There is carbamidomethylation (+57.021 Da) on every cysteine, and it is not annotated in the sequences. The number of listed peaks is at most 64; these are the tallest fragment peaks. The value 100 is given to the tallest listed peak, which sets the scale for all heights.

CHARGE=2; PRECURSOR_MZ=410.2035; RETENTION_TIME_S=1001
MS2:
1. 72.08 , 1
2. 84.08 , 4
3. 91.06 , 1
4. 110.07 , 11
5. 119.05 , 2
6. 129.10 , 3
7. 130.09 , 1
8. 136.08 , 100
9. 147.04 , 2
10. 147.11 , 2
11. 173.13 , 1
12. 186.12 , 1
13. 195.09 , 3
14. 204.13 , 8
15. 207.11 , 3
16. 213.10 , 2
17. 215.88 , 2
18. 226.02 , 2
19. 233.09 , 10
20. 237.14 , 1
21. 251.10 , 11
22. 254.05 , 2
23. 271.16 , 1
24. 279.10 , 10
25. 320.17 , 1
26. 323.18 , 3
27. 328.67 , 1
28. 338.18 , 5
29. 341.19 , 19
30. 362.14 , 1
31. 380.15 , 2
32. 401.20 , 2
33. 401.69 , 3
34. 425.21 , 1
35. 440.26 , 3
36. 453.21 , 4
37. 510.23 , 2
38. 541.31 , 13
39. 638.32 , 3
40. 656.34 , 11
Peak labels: 72.08 [Imm-V], 84.08 [Imm-K-17], 110.07 [Imm-H], 129.10 [y1-18], 130.09 [y1-17], 136.08 [Imm-Y], 147.11 [y1], 186.12 [y2-18], 195.09 [int(HG)], 204.13 [y2], 237.14 [int(VH)], 251.10 [a2], 271.16 [y5^2+], 279.10 [b2], 320.17 [int(TVH-18)], 323.18 [y3-18], 328.67 [y6^2+], 338.18 [int(TVH)], 341.19 [y3], 362.14 [b3-18], 380.15 [b3], 401.20 [precursor-18^2+], 401.69 [precursor-17^2+], 440.26 [y4], 453.21 [int(DTVH)], 541.31 [y5], 638.32 [y6-18], 656.34 [y6]
ID: YDTVHGK
Conf.: almost certain, 99%
Chemical formula: C36H54N10O12
Calculated mass: 818.3923 Da
Intensity explained: 88%
Bonds covered: 6 of 6
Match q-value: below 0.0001
Neutral mass: 818.392 Da
Residues the ladder does not order: none

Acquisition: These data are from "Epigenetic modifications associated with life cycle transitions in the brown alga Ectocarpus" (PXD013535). The sample material stems from Ectocarpus siliculosus. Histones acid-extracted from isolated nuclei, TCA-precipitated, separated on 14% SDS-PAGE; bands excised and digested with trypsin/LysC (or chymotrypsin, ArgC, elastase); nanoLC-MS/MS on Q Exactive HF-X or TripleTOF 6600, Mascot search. Conditions of this sample: strain: Ec32; material: histones from isolated nuclei; extract: acid-extracted histones, SDS-PAGE gel band, protease digest. Proteolytic enzyme: trypsin. Which instrument and fragmentation? Q Exactive HF-X and HCD.